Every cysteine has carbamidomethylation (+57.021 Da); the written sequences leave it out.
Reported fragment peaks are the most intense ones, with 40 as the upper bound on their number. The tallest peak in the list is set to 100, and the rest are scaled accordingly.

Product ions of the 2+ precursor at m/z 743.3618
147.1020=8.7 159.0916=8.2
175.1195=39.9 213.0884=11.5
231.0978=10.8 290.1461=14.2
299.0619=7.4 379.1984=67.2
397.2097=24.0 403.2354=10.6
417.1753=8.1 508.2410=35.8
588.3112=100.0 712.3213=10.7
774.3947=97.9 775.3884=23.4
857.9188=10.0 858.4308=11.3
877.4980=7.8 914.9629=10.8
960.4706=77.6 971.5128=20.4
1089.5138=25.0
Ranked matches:
* [Gln->pyro-Glu]-QALTEWWGQIDR, probability 0.99
Organism: Brucella abortus; Measured neutral mass: 1484.709 Da; Order not fixed by the main ion series: Q1-T4, G8-Q9
Peak annotations:
* 588.3112 = y5
* 774.3947 = y6
* 960.4706 = y7
* 379.1984 = b4-H2O
* 175.1195 = y1
* 508.2410 = b5-H2O
* 1089.5138 = y8
* 397.2097 = b4
* 290.1461 = y2
* 213.0884 = internal-TE-H2O
* 231.0978 = internal-TE
* 403.2354 = y3
* 159.0916 = imm. W
* 417.1753 = internal-TEW

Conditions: The analysed material came from Brucella abortus. Brucella abortus was exposed for 3 h to seven single stresses (serum, nutrient starvation, acid/heat/salt/osmotic, peroxide/nitric oxide, oxygen deficiency, iron limitation, polymyxin B) and a combined multi-stress, then compared with a control grown in tryptic soy broth. Label-free proteomics quantified the proteome changes, with two biological and two technical replicates per condition. Recorded for this sample: strain: 104-M; material: cells. The proteins were cleaved with trypsin. Run on Q Exactive.